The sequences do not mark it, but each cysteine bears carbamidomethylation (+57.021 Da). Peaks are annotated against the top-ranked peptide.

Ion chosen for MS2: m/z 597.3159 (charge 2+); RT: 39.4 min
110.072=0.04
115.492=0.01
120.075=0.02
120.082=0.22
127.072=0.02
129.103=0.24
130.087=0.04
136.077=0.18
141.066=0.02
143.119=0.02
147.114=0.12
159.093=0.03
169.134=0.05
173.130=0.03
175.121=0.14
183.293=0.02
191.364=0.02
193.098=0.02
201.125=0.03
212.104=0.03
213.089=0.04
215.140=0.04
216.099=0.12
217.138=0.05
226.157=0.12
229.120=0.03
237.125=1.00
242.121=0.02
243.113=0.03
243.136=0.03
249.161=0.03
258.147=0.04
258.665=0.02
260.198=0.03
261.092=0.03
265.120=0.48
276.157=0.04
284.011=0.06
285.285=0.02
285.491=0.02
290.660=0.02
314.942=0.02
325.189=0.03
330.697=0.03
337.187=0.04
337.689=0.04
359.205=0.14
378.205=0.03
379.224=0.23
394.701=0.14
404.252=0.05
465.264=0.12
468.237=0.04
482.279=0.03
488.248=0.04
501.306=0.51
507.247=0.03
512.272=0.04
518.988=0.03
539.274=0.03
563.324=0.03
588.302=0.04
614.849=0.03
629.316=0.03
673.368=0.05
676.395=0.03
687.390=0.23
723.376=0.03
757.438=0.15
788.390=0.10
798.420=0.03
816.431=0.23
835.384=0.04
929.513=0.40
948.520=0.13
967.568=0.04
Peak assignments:
- y1-H2O, 129.103
- y1-NH3, 130.087
- imm Y, 136.077
- y1, 147.114
- imm W, 159.093
- internal-LE-CO, 215.140
- internal-PK, 226.157
- a2, 237.125
- internal-LE, 243.136
- y2-H2O, 258.147
- b2, 265.120
- y2, 276.157
- b3, 378.205
- y3, 404.252
- y7++, 465.264
- y4, 501.306
- b4, 507.247
- y5, 687.390
- y6-H2O, 798.420
- y6, 816.431
- y7, 929.513
Potential peptides:
- TYLEWPKEK	0.99
Modified residues: none
Molecular formula: C57H84N12O16
Intensity explained: 59%
Protein match: Toll-like receptor 1 (TLR1, Q15399)
Protein positions: 754-762
Organism: Homo sapiens
Residues the ladder does not order: T1-Y2

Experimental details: Sampled organism(s): Homo sapiens. The digesting enzyme was trypsin. Method used for fragmentation: HCD.